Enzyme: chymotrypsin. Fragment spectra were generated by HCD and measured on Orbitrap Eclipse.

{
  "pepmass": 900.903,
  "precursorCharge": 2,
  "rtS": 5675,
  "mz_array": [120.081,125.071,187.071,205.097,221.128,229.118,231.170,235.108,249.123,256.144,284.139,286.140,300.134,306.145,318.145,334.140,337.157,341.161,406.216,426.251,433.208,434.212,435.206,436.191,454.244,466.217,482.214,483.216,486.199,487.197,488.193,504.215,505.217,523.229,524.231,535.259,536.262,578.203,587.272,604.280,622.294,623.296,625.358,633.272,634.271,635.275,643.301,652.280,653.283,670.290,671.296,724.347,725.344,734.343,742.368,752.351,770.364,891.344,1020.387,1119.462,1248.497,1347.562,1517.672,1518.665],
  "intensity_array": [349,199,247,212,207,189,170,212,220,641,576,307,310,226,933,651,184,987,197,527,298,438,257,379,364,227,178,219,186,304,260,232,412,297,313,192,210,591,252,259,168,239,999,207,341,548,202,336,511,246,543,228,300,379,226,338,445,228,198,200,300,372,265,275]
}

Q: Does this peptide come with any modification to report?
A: Modified: yes (carbamidomethylation on C13).

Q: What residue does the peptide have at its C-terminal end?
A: Phenylalanine [F].

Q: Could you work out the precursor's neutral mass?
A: Neutral mass: 1799.791 Da; formula: (m/z − 1.00728) × 2.

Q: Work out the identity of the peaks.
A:
341.161 b3
256.144 a2
578.203 y4
284.139 b2
426.251 a4
1347.562 y11
454.244 b4
120.081 F immonium
1248.497 y10
1518.665 y13 iso1
1517.672 y13
891.344 y7
1119.462 y9
1020.387 y8

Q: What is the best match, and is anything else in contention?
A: {"PWGIVEVENQAHC(cam)DF": 0.99}

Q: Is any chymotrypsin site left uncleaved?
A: Yes; the enzyme missed 1, after W2.

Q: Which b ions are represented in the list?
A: b2, b3 and b4.